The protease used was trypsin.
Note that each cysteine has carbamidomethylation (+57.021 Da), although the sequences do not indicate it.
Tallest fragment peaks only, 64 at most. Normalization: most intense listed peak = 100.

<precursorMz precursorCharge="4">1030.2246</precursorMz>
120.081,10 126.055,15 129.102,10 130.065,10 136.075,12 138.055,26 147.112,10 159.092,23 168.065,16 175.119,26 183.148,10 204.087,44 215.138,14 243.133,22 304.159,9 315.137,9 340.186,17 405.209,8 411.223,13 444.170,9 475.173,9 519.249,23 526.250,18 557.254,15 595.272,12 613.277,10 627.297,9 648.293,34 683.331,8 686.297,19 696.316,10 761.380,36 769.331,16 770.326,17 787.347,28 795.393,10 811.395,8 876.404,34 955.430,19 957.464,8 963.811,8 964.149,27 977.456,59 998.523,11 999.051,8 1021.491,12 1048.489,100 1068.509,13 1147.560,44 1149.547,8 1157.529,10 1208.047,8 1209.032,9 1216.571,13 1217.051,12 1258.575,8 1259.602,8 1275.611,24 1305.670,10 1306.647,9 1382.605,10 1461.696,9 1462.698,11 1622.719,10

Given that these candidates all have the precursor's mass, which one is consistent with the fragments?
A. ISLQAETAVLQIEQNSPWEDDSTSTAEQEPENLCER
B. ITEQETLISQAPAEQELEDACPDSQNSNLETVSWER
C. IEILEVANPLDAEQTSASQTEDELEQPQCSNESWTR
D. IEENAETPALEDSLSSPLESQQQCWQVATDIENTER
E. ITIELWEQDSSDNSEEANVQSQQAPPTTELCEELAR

Option D.

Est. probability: 0.99
Peaks accounted for:
1048.489: y9
977.456: y8
1147.560: y10
761.380: y6
876.404: y7
648.293: y5
787.347: b7
175.119: y1
1275.611: y11
519.249: y4
159.092: imm W
243.133: b2
955.430: b9
686.297: b6
526.250: internal-PALED
770.326: b7-NH3
340.186: internal-PLE
769.331: b7-H2O
557.254: b5
215.138: a2
411.223: internal-PALE
1068.509: b10
1216.571: y20(2+)
1462.698: y12 isotope
613.277: internal-PALEDS
1382.605: b13-NH3
475.173: internal-QCW
1461.696: y12
304.159: y2
444.170: internal-EENA
405.209: y3
1258.575: y11-NH3
1208.047: y20-NH3(2+)
683.331: internal-PLESQQ